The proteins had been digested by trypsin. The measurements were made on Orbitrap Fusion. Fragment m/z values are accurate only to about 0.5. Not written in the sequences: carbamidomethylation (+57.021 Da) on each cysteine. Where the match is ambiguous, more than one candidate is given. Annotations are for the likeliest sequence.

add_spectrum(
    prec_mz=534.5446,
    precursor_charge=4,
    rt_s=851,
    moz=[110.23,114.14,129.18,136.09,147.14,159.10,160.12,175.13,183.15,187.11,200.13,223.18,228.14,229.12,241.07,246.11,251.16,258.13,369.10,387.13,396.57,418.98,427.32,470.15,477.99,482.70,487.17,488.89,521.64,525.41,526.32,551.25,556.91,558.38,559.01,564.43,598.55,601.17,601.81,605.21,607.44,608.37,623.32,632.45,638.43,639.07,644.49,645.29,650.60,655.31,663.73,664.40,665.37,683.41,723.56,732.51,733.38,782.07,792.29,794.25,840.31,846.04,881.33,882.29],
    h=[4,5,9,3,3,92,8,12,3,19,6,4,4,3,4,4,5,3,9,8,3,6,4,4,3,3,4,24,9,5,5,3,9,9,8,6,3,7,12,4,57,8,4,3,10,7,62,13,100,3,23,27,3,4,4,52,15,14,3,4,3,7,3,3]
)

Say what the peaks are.
175.13: y1 +R; 487.17: y4 +PSK; 556.91: y10 2+; 664.40: y12 2+ +LT; 732.51: y13 2+ +H; 488.89: y13 3+; 782.07: y14 2+ +V; 846.04: y15 2+ +Q; 650.60: y17 3+ +EE; 187.11: b2 +SV; 159.10: a2; 521.64: y9 2+ or y14 3+; 607.44: y11 2+ or y16 3+

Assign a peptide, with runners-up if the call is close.
SVEEQVHLTASTPLRPSKR
Posterior probability: 0.99

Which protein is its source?
Coilin (coil, A1Z7A8, Drosophila melanogaster), residues 102 to 120.

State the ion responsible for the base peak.
m/z 650.60 represents y17 3+, namely the last 17 residues (EEQVHLTASTPLRPSKR), charge 3+.

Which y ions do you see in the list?
y1, y4, y10, y12, y13, y14, y15 and y17.